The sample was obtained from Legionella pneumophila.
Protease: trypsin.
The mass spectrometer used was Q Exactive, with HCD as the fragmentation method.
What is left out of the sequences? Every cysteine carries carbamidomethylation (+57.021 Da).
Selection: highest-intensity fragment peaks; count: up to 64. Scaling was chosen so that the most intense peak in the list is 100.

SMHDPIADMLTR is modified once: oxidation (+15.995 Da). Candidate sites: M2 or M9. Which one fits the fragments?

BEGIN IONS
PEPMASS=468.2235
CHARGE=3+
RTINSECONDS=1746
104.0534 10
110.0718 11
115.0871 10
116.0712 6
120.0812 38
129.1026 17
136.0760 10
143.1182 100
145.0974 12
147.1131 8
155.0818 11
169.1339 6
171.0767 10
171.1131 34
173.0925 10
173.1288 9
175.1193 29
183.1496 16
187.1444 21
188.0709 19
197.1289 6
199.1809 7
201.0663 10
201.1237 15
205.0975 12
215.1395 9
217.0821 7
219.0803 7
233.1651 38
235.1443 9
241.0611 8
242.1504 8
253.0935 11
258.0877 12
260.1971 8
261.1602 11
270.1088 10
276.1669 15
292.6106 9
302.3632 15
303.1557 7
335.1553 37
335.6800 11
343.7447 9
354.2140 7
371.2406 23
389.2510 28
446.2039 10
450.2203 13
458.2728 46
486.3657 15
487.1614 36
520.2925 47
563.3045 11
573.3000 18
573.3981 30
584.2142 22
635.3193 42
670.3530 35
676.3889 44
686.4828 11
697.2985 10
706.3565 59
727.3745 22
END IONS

The site of modification is M2; the peptide is SM[+15.9949]HDPIADMLTR. The ion evidence from y4 at 520.2925, y5 at 635.3193 and y6 at 706.3565 matches a modified M2 and not a modification on M9.

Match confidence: 98%
Fragment annotation: 175.12: y1 +R, 276.17: y2 +T, 389.25: y3 +L, 520.29: y4 +M, 635.32: y5 +D, 706.36: y6 +A, 487.16: b4, 584.21: b5 +P, 292.61: b5^2, 697.30: b6 +I, 371.24: y3-H2O, 171.08: b2-CH4SO, 104.05: imm M, 110.07: imm H